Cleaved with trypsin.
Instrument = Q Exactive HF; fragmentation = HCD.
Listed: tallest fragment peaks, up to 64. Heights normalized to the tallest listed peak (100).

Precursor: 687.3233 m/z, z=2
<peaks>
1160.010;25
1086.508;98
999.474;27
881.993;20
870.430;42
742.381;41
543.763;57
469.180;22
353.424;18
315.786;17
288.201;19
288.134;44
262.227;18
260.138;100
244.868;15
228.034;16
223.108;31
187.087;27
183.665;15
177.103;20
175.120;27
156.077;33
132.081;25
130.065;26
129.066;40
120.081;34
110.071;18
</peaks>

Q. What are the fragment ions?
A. 110.071: imm. H | 129.066: internal GA | 175.120: y1 | 260.138: a2 | 288.134: b2 | 288.201: y2 | 543.763: y10²⁺ | 742.381: y6 | 870.430: y8 | 999.474: y9 | 1086.508: y10

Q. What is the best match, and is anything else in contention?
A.
1. TWSEGAHSTEIR | 99%

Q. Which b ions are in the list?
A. b2.

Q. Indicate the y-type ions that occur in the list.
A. y1, y2, y6, y8, y9 and y10.

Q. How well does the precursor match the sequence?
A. From the calculated m/z, 687.3258, an error of -3.7 ppm follows.